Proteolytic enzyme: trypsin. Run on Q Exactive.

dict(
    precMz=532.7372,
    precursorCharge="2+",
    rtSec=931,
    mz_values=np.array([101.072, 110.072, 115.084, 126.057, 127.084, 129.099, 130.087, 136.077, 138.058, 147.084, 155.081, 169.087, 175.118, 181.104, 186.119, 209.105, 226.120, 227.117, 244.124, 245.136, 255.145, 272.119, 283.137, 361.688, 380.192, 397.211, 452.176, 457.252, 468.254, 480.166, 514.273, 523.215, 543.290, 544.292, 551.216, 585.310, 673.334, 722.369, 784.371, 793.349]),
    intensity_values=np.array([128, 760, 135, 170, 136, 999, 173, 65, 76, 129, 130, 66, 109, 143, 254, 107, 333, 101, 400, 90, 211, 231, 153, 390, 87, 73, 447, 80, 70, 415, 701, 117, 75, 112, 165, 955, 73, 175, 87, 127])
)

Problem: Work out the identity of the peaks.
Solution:
immonium Q	101.072
immonium H	110.072
y1	175.118
internal AH	209.105
internal QP	226.120
y2-NH3	255.145
internal GQP	283.137
y7++	361.688
y8++	397.211
y4	457.252
b4	480.166
y5	514.273
y6	585.310
y7	722.369

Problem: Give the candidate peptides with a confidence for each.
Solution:
#1 (pyro)-QC(cam)AHAGGQPR (confidence 99%)

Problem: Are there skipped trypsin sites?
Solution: Zero.

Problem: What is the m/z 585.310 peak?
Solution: The signal at m/z 585.310 corresponds to y6, namely the last 6 residues (AGGQPR), charge 1+.